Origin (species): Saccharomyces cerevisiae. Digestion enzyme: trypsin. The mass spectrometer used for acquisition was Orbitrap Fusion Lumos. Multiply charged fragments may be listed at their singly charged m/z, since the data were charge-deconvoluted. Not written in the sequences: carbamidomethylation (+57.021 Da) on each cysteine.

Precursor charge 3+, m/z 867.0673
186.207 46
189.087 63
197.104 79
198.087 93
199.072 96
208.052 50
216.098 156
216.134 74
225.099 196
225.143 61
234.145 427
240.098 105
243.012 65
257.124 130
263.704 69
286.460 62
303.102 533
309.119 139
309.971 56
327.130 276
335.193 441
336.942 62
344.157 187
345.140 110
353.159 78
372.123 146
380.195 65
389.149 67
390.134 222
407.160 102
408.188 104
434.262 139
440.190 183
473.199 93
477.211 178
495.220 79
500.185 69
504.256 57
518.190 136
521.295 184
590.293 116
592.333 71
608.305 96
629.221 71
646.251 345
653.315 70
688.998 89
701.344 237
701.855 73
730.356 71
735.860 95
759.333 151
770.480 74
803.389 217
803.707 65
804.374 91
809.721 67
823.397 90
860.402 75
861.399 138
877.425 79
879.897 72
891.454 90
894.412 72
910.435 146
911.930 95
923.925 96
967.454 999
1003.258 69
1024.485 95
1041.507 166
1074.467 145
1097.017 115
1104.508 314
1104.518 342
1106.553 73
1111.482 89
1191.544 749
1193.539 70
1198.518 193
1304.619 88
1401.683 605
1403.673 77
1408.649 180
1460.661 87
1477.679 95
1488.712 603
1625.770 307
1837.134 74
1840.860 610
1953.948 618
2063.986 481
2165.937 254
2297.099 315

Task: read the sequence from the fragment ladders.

The uncharged mass of the precursor at m/z 867.0673 (3+) is 2598.180 Da.

Starting from water plus a proton (19.018), the y series reads from the C-terminus:
y2 234.145: +215.127 = a gap (could be K + S, in either order)
y3 335.193: +101.048 = T
y4 434.262: +99.069 = V
y5 521.295: +87.033 = S
y6 592.333: +71.038 = A
y8 823.397: +231.064 = a gap (could be A + C(+57.02), in either order)
y9 910.435: +87.038 = S
y10 967.454: +57.019 = G
y11 1104.508: +137.054 = H
y12 1191.544: +87.036 = S
y13 1304.619: +113.075 = L/I
y14 1401.683: +97.064 = P
y15 1488.712: +87.029 = S
y16 1625.770: +137.058 = H
y18 1840.860: +215.090 = a gap (could be N + T, or Q + S, in either order)
y19 1953.948: +113.088 = L/I
y? 2297.099: +343.151 = unidentified residues
From the final y ion to the whole peptide (MH+): 302.09 = unidentified residues

Beginning at a proton (1.007), read the b ions from the N-terminus:
b? 303.102: +302.095 = unidentified residues
b? 390.134: +87.032 = S
b? 518.190: +128.056 = Q
b? 646.251: +128.061 = Q
b? 759.333: +113.082 = L/I
b? 1111.482: +352.149 = unidentified residues
b? 1198.518: +87.036 = S
b? 1408.649: +210.131 = a gap (could be L/I + P, in either order)
b? 2165.937: +757.288 = unidentified residues

These singly charged ions give only part of the sequence: [302.095 Da]SQQL[215.090 Da]HSPLSHGS[231.064 Da]ASVT[215.127 Da]. Each L may be isoleucine.

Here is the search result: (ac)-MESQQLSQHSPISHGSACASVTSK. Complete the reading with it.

- (ac)-ME: calculated 302.094, observed 302.095
- SQ: calculated 215.091, observed 215.090
- AC(cam): calculated 231.068, observed 231.064
- SK: calculated 215.127, observed 215.127
Total: 2598.180 Da calculated, 2598.180 Da from the precursor.

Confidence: 0.99
Labelled peaks:
* 189.09 = internal TS
* 197.10 = internal HS-CO
* 198.09 = internal SQ-H2O
* 216.10 = internal SQ
* 216.13 = y2-H2O
* 225.10 = internal HS
* 234.15 = y2
* 257.12 = internal QQ
* 303.10 = b2
* 327.13 = internal ESQ-H2O
* 335.19 = y3
* 344.16 = internal SQQ
* 345.14 = internal ESQ
* 353.16 = internal SQH
* 372.12 = b3-H2O
* 390.13 = b3
* 434.26 = y4
* 440.19 = internal SQHS
* 473.20 = internal ESQQ
* 500.19 = b4-H2O
* 518.19 = b4
* 521.30 = y5
* 592.33 = y6
* 629.22 = b5-NH3
* 646.25 = b5
* 701.34 = y14(2+)
* 735.86 = y15-H2O(2+)
* 759.33 = b6
* 823.40 = y8
* 861.40 = p-NH3(3+)
* 877.43 = y17(2+)
* 879.90 = b16-H2O(2+)
* 910.44 = y9
* 911.93 = y18-H2O(2+)
* 967.45 = y10
* 1041.51 = y20(2+)
* 1074.47 = b20-H2O(2+)
* 1097.02 = y21-NH3(2+)
* 1104.51 = y11
* 1111.48 = b9
* 1191.54 = y12
* 1198.52 = b10
* 1304.62 = y13
* 1401.68 = y14
* 1408.65 = b12
* 1477.68 = b13-H2O
* 1488.71 = y15
* 1625.77 = y16
* 1840.86 = y18
* 1953.95 = y19
* 2063.99 = y20-H2O
* 2165.94 = b20
* 2297.10 = y22